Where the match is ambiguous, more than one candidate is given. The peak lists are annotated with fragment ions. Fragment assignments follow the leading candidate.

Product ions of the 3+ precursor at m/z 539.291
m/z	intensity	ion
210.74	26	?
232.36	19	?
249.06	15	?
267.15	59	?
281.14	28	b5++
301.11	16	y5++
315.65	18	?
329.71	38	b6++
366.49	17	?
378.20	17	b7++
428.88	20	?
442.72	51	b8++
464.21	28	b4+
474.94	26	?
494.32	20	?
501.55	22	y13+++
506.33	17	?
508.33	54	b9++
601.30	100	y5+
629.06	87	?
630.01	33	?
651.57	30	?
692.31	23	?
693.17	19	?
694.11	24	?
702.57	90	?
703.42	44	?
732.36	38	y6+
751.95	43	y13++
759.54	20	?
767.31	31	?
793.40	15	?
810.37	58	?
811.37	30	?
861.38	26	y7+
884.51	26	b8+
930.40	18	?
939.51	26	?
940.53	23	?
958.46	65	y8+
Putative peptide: LPRPPPPEMPES[Formyl]LK
Confidence: 85%
Alternative assignments: something unlisted, probability 15%
PTMs: formylation on S12
Molecular formula: C73H118N18O21S
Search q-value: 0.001
Observed mass: 1614.851 Da

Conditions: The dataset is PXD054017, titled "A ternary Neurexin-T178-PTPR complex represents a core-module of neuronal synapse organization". The study covers Mus musculus and Rattus norvegicus. The sample: material: brain membrane fraction; treatment: affinity purification with anti-NRX1-3; method: Orbitrap Elite, CID top10. Proteolysis was carried out with trypsin. Tandem mass spectra were obtained by CID. Low-resolution MS/MS; allow 0.5 m/z on fragment masses.